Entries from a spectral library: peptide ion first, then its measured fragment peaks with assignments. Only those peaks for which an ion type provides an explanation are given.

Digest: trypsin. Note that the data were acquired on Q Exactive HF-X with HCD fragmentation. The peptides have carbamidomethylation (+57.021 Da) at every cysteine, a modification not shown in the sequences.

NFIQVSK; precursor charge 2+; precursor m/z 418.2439
101.073  114 <imm(Q)>
120.083  999 <imm(F)>
129.104  476 <y1-H2O>
130.088  267 <y1-NH3>
147.115  543 <y1>
216.138  89 <y2-H2O>
234.127  792 <a2>
234.149  266 <y2>
262.122  177 <b2>
333.217  297 <y3>
375.208  63 <b3>
443.268  146 <y4-H2O>
444.251  308 <y4-NH3>
461.279  399 <y4>
574.364  592 <y5>
Posterior probability: 0.99

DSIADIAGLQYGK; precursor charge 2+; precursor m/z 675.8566
101.072  106 <imm(Q)>
129.104  255 <y1-H2O>
130.088  115 <y1-NH3>
136.077  224 <imm(Y)>
147.115  222 <y1>
171.115  225 <internal GL>
173.131  999 <internal SI-CO>
175.074  96 <a2>
185.131  92 <internal IA>
201.126  286 <internal SI>
203.069  224 <b2>
204.137  219 <y2>
242.153  102 <internal LQ>
288.160  99 <a3>
298.144  832 <b3-H2O>
299.178  113 <internal GLQ>
300.159  311 <internal IAD>
316.154  420 <b3>
357.180  103 <internal DIAG>
367.203  427 <y3>
387.194  205 <b4>
477.254  94 <y4-H2O>
478.238  137 <y4-NH3>
484.211  110 <b5-H2O>
495.263  212 <y4>
502.221  256 <b5>
608.352  92 <y5>
665.371  671 <y6>
736.409  841 <y7>
849.495  310 <y8>
964.523  572 <y9>
1035.562  751 <y10>
Posterior probability: 0.99